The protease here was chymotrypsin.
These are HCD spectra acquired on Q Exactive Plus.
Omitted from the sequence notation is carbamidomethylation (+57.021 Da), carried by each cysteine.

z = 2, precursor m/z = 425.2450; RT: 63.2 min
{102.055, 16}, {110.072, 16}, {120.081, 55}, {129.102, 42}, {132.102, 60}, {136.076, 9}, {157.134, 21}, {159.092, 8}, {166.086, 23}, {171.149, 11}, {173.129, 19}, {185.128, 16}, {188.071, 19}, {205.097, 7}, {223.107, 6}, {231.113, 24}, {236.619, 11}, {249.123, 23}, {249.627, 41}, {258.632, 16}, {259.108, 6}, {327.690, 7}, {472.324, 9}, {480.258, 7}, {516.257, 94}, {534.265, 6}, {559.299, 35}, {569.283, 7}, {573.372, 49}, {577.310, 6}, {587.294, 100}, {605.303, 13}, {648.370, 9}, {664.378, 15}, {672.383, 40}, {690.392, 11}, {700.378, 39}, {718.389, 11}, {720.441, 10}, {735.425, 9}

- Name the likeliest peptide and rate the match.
    EFTRAIL [confident]

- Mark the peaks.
  587.29: b5-H2O
516.26: b4-H2O
132.10: y1
120.08: F immonium
573.37: y5
700.38: b6-H2O
249.12: a2
157.13: int AI-CO
185.13: int AI
258.63: b4-H2O++
102.06: a1
605.30: b5
690.39: a6
718.39: b6
720.44: y6
472.32: y4
259.11: b2-H2O
577.31: a5
534.27: b4

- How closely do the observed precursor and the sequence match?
  m/z calculated: 425.2451. Resulting error: -0.2 ppm.

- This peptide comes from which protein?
  Myosin-10 (MYH10, P35580), residues 391 to 397.

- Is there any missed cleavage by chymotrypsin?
  The number of missed sites is 1: after F2.

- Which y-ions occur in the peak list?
  y1, y4, y5 and y6.